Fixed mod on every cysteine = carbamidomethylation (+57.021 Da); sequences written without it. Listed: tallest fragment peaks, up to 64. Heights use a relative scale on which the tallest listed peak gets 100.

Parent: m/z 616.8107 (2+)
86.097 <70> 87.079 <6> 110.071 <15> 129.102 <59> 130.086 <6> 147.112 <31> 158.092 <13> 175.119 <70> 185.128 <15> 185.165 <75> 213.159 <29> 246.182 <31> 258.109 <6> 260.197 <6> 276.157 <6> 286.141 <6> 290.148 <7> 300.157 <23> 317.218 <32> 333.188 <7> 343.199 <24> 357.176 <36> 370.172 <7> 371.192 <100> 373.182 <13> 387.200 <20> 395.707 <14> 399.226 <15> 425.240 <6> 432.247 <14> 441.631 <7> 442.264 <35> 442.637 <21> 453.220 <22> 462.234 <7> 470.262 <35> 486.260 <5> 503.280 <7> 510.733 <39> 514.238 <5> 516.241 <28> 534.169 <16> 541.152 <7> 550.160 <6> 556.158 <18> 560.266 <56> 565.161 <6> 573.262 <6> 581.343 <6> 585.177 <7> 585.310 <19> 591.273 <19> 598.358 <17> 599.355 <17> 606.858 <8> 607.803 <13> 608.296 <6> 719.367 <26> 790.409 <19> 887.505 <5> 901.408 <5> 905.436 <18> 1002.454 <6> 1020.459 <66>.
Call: IVDDAKEEASR
Confidence: very strong
Calculated monoisotopic mass: 1231.6044 Da | Mass error: +1.9 ppm | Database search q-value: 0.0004 | Precursor neutral mass: 1231.607 Da
Fragment ions:
86.097 <70>[Imm-L/I] 87.079 <6>[?] 110.071 <15>[?] 129.102 <59>[?] 130.086 <6>[?] 147.112 <31>[?] 158.092 <13>[y1-NH3] 175.119 <70>[y1] 185.128 <15>[?] 185.165 <75>[a2] 213.159 <29>[b2] 246.182 <31>[?] 258.109 <6>[?] 260.197 <6>[?] 276.157 <6>[?] 286.141 <6>[?] 290.148 <7>[?] 300.157 <23>[?] 317.218 <32>[?] 333.188 <7>[y3] 343.199 <24>[?] 357.176 <36>[?] 370.172 <7>[?] 371.192 <100>[?] 373.182 <13>[?] 387.200 <20>[y7-NH3++] 395.707 <14>[y7++] 399.226 <15>[?] 425.240 <6>[?] 432.247 <14>[?] 441.631 <7>[?] 442.264 <35>[?] 442.637 <21>[?] 453.220 <22>[y8++] 462.234 <7>[y4] 470.262 <35>[?] 486.260 <5>[?] 503.280 <7>[?] 510.733 <39>[y9++] 514.238 <5>[?] 516.241 <28>[?] 534.169 <16>[?] 541.152 <7>[?] 550.160 <6>[?] 556.158 <18>[?] 560.266 <56>[y10++] 565.161 <6>[?] 573.262 <6>[y5-H2O] 581.343 <6>[?] 585.177 <7>[?] 585.310 <19>[?] 591.273 <19>[y5] 598.358 <17>[?] 599.355 <17>[?] 606.858 <8>[?] 607.803 <13>[p-H2O++] 608.296 <6>[p-NH3++] 719.367 <26>[y6] 790.409 <19>[y7] 887.505 <5>[?] 901.408 <5>[?] 905.436 <18>[y8] 1002.454 <6>[y9-H2O] 1020.459 <66>[y9].

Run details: Proteins were proteolysed with trypsin.